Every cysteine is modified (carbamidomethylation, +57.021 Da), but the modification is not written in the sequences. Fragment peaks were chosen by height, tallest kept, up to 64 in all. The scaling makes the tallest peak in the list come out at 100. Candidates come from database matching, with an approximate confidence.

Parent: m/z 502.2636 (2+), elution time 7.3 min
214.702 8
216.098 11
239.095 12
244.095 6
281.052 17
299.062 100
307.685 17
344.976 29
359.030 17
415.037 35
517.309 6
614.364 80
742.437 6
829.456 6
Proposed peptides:
1. SSSQPAAK(lac)R, 40%
Precursor neutral mass: 1002.513 Da
Fragment ions: {"b3-H2O": 244.10, "y5++": 307.69, "y4": 517.31, "y5": 614.36, "y7": 829.46}

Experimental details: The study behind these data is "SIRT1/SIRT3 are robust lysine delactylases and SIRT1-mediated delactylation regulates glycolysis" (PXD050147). Sample origin: Homo sapiens. The sample: strain: HepG2; material: cells; health: hepatoblastoma; genotype: wild type; extract: lysine lactylation peptide enrichment (pan anti-Kla). Digest: trypsin. MS instrument: Q Exactive HF | fragmentation: HCD.